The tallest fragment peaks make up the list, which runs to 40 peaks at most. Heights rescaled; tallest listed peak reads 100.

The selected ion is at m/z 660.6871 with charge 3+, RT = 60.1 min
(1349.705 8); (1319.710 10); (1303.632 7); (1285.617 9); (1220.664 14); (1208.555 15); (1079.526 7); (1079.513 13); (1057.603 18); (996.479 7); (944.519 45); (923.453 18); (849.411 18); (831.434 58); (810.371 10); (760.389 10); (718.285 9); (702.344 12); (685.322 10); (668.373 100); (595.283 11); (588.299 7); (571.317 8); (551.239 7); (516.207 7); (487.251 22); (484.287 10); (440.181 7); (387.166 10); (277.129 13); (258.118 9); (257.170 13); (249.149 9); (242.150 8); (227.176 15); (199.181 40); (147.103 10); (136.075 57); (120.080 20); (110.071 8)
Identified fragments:
| m/z | ion |
|---|---|
| 484.287 | y4 |
| 571.317 | y5 |
| 668.373 | y6 |
| 831.434 | y7 |
| 944.519 | y8 |
| 1057.603 | y9 |
| 1220.664 | y10 |
| 1349.705 | y11 |
| 227.176 | b2 |
| 760.389 | b6 |
| 923.453 | b7 |
| 199.181 | a2 |
| 440.181 | internal FEY |
| 110.071 | Imm-H |
| 120.080 | Imm-F |
| 136.075 | Imm-Y |
Plausible peptides: {"LLEQFEYILYPSHSIK": "secure, 99%"}
Modified residues: none
Formula: C95H142N20O26
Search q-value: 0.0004
Measured neutral mass: 1979.039 Da

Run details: Peptides were produced with trypsin as the protease.